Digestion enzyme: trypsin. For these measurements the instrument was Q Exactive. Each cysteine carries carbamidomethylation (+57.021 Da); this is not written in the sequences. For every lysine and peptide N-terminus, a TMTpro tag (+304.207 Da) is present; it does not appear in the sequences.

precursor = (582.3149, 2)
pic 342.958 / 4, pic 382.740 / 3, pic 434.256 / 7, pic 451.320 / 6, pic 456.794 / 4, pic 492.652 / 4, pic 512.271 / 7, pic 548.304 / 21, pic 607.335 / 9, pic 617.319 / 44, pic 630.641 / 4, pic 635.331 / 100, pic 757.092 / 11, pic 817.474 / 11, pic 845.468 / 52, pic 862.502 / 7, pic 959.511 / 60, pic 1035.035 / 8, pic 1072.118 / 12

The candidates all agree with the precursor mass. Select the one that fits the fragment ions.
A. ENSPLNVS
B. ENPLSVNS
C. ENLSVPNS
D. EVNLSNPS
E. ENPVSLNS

A, that is, ENSPLNVS.

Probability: 95%
Labelled peaks:
mz,ion
434.256,b1
512.271,y5-NH3
548.304,b2
607.335,a3
617.319,b3-H2O
635.331,b3
817.474,a5
845.468,b5
959.511,b6